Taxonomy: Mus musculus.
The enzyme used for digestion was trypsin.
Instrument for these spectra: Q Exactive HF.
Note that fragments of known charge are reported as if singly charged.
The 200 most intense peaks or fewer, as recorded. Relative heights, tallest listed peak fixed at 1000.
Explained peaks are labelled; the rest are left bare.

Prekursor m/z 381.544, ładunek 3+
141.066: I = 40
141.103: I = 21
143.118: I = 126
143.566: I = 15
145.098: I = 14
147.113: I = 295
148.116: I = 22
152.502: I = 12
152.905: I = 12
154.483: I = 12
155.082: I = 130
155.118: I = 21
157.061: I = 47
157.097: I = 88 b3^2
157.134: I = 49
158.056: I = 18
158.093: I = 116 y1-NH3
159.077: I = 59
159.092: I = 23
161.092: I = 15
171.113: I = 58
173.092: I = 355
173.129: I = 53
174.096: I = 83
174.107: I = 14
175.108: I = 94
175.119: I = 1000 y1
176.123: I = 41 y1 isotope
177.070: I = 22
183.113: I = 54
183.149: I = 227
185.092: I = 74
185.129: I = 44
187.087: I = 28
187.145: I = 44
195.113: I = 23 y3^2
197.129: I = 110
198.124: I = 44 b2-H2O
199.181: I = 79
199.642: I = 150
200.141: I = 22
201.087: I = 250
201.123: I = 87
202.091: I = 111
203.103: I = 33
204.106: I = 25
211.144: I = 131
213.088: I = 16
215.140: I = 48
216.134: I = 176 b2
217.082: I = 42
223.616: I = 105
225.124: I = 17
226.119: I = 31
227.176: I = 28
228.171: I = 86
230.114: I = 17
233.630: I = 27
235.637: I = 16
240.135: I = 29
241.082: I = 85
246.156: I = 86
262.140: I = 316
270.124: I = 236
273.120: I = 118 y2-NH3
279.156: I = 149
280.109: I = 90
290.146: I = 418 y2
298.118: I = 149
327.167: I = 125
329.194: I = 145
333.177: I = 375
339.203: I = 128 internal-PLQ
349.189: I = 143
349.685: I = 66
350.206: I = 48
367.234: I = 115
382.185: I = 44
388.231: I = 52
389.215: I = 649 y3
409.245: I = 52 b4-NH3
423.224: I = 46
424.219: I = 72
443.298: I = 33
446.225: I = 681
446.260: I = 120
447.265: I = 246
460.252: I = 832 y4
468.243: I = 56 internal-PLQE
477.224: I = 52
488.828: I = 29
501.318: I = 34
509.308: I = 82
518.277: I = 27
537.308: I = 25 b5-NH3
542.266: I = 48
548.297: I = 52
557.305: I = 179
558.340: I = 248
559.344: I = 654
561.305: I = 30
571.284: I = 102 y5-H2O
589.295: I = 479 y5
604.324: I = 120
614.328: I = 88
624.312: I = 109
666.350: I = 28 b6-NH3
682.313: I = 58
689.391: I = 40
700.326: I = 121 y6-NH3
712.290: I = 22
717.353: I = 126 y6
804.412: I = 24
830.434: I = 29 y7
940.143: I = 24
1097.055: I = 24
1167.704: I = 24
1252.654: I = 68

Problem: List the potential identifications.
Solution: SKPLQEAVDR (high)

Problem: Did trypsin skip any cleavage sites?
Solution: No.